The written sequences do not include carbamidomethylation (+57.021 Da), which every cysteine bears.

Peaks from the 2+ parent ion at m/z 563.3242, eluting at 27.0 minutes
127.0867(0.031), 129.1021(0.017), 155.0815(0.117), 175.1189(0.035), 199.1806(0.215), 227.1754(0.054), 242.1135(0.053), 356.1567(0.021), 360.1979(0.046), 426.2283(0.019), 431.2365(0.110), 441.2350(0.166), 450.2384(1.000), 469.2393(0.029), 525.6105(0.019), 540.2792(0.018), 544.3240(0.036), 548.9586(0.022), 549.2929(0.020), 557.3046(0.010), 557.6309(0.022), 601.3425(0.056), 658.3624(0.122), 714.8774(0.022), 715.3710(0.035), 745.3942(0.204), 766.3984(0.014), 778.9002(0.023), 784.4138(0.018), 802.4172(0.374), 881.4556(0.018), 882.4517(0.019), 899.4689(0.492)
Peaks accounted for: 175.1189 (y1), 360.1979 (y3), 431.2365 (y4), 544.3240 (y5), 601.3425 (y6), 658.3624 (y7), 745.3942 (y8), 802.4172 (y9), 899.4689 (y10), 450.2384 (y10++), 227.1754 (b2), 784.4138 (y9-H2O), 881.4556 (y10-H2O), 441.2350 (y10-H2O++), 199.1806 (a2), 127.0867 (int PG-CO), 155.0815 (int PG), 242.1135 (int PGS), 356.1567 (int PGSGG), 469.2393 (int PGSGGI), 882.4517 (y10-H2O M+1)
Matches:
#1 IIPGSGGIAGQR (99%)
PTMs: none | Calculated mass: 1124.6302 Da | Precursor mass error: +3.2 ppm | Bonds covered: 9 of 11 | Protein match: Mitochondrial 10-formyltetrahydrofolate dehydrogenase (ALDH1L2, Q3SY69) | Observed mass: 1124.634 Da | Residues the ladder does not order: G10-Q11

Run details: organism=Homo sapiens. Peptides were fragmented with HCD.